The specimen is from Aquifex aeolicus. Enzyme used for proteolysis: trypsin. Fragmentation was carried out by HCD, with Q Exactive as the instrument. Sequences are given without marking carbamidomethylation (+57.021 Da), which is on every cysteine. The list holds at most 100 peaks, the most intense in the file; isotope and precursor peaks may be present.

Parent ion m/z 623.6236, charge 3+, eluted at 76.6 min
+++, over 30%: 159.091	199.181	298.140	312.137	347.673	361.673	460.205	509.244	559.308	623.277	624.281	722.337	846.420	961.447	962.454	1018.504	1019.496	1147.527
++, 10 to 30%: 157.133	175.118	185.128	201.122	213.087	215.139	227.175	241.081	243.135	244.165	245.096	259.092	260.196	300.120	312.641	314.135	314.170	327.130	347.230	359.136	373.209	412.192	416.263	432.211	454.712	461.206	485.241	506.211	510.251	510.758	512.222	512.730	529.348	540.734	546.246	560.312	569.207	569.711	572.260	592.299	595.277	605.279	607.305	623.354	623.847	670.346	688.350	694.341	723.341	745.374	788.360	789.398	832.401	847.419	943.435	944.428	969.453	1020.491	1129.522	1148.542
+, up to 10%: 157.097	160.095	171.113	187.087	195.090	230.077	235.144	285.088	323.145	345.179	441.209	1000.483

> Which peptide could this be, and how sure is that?
GAHGHYVWDGTEPDSLK (near certain)

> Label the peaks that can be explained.
159.091 (Imm-W), 160.095 (Imm-W 13C), 195.090 (internal HG), 201.122 (internal SL), 213.087 (internal PD), 260.196 (y2), 300.120 (internal PDS), 312.137 (b6(2+)), 312.641 (b6(2+) 13C), 323.145 (b4), 347.230 (y3), 359.136 (internal WDG), 361.673 (b7(2+)), 432.211 (a5), 454.712 (b8(2+)), 460.205 (b5), 461.206 (b5 13C), 512.222 (b9(2+)), 540.734 (b10(2+)), 559.308 (y5), 560.312 (y5 13C), 670.346 (y6-H2O), 688.350 (y6), 694.341 (a7), 722.337 (b7), 723.341 (b7 13C), 789.398 (y7), 846.420 (y8), 847.419 (y8 13C), 943.435 (y9-H2O), 961.447 (y9), 962.454 (y9 13C), 1129.522 (y10-H2O), 1147.527 (y10)

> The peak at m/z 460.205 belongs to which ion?
The ion b5 accounts for m/z 460.205: the first 5 residues (GAHGH), charge 1+.

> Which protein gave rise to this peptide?
NADH-quinone oxidoreductase subunit I (nuoI, O67337), residues 56 to 72.